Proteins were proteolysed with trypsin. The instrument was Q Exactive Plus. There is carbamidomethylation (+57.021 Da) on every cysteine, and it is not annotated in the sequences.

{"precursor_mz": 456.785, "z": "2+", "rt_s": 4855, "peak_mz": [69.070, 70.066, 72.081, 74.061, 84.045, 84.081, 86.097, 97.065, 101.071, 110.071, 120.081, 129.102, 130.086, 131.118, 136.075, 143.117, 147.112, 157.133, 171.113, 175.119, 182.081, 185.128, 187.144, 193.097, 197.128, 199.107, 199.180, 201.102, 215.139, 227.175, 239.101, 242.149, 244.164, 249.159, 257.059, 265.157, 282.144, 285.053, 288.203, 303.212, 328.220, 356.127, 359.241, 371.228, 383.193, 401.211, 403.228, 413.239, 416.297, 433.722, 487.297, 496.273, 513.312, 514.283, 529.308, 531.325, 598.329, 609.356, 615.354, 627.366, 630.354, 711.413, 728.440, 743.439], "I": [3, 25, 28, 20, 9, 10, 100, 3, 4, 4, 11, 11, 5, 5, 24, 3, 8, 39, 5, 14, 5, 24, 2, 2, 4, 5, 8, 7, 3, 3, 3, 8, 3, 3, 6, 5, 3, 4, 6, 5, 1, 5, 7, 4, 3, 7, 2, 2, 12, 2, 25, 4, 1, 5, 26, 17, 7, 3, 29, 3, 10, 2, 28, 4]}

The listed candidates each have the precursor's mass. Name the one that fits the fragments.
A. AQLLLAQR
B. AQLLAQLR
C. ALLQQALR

The peptide is ALLQQALR (C). Series b and y, matched ions: 2 for A, 3 for B and 7 for C.

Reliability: confident
Peak annotations:
- Imm-L/I, 86.10
- a2, 157.13
- y5, 615.35
- y6, 728.44
- y4, 487.30
- b2, 185.13
- y1, 175.12
- Imm-Q-NH3, 84.05
- int(LQ), 242.15
- int(LL-CO), 199.18
- y5-NH3, 598.33
- y3, 359.24
- y2, 288.20
- Imm-Q, 101.07
- int(LL), 227.18
- y6-NH3, 711.41